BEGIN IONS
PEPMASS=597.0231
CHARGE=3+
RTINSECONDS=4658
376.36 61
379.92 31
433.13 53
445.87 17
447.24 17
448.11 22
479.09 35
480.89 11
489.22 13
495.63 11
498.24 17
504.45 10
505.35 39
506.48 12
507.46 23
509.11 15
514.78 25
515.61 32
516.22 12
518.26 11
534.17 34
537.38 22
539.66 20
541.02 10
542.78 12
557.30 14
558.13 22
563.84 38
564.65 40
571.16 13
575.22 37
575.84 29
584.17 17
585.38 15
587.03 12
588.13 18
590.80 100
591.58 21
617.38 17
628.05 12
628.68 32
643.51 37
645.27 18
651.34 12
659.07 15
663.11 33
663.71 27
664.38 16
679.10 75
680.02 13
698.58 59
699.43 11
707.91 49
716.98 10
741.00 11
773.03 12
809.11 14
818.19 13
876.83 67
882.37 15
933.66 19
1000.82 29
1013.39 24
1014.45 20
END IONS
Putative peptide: (+229.16)-IELIPSMLETGK(+229.16)
Confidence: confident
Explained intensity: 28% | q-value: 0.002 | Source protein: Very large A-kinase anchor protein (CRYBG3, Q68DQ2) | Residues the ladder does not order: I1-S6
Fragment assignments: 679.10 b10^2; 376.36 y1; 433.13 y2; 563.84 b8^2; 534.17 y3; 663.11 y4; 628.68 b9^2; 1013.39 b7; 507.46 b7^2; 1014.45 b7 isotope; 645.27 y4-18; 882.37 b6; 557.30 a3; 516.22 y3-18

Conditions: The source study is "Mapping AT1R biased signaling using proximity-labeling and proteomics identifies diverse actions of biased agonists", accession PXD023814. The specimen is from Homo sapiens. Experimental condition: material: cells (streptavidin-enriched proximity-labeled proteins); genotype: doxycycline-inducible AT1R-APEX overexpression; extract: biotin-streptavidin enrichment; method: TMT multiplexed labeling, Orbitrap. Cleavage enzyme: trypsin. The method of fragmentation was CID. Fragment masses are of low resolution, good to about 0.5 m/z.